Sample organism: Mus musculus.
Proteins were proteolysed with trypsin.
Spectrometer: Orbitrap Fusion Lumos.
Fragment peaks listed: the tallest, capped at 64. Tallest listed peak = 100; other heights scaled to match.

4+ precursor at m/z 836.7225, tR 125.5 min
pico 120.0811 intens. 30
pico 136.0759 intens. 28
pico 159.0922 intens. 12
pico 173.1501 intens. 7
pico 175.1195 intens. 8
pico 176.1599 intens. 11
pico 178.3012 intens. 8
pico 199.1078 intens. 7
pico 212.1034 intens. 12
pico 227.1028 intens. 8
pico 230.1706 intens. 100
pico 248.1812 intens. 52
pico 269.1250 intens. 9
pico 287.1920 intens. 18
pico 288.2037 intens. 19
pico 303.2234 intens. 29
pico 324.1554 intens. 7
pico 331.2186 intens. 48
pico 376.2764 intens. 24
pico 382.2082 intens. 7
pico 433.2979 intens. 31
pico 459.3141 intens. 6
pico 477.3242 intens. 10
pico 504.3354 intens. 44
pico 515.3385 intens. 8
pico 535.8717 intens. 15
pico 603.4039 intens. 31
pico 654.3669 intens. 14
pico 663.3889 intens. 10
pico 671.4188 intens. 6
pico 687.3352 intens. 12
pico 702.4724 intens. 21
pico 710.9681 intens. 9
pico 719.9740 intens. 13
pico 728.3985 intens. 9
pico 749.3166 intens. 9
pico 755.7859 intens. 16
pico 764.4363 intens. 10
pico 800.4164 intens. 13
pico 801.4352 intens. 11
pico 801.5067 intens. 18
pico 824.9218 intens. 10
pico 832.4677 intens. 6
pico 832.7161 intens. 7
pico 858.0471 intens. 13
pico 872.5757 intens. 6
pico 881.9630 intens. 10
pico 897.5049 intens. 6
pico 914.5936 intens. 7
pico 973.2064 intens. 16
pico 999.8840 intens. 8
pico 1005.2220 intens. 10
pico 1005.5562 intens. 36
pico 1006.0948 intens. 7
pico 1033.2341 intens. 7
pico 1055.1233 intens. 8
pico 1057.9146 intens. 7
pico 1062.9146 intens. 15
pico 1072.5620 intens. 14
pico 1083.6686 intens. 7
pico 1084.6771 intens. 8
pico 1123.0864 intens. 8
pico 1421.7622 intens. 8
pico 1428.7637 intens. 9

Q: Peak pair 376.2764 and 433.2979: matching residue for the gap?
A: A gap of 57.0215 fits glycine (G), residue mass 57.0215.

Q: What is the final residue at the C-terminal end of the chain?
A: It is lysine (K).

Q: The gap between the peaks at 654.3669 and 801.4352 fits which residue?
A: For a gap of 147.0683, the match is phenylalanine (F), with residue mass 147.0684.

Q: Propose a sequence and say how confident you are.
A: [TMT6plex]-TPPEFYDRVWQILERTPNGIVVAGK[TMT6plex] 99%

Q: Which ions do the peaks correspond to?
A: [(120.0811, "immonium F"), (136.0759, "immonium Y"), (159.0922, "immonium W"), (230.1706, "tag ion"), (269.1250, "int. PNG"), (303.2234, "a1"), (324.1554, "int. PPE"), (331.2186, "b1"), (376.2764, "y1"), (382.2082, "int. PNGI"), (433.2979, "y2"), (504.3354, "y3"), (603.4039, "y4"), (654.3669, "b4"), (702.4724, "y5"), (749.3166, "int. PPEFYD"), (755.7859, "y18(3+)"), (801.4352, "b5"), (824.9218, "b11(2+)"), (832.4677, "prec-NH3(4+)"), (832.7161, "prec-NH3(4+)+i"), (872.5757, "y7"), (897.5049, "y21(3+)"), (1005.2220, "y24(3+)"), (1055.1233, "y17(2+)"), (1083.6686, "y9"), (1084.6771, "y9+i")]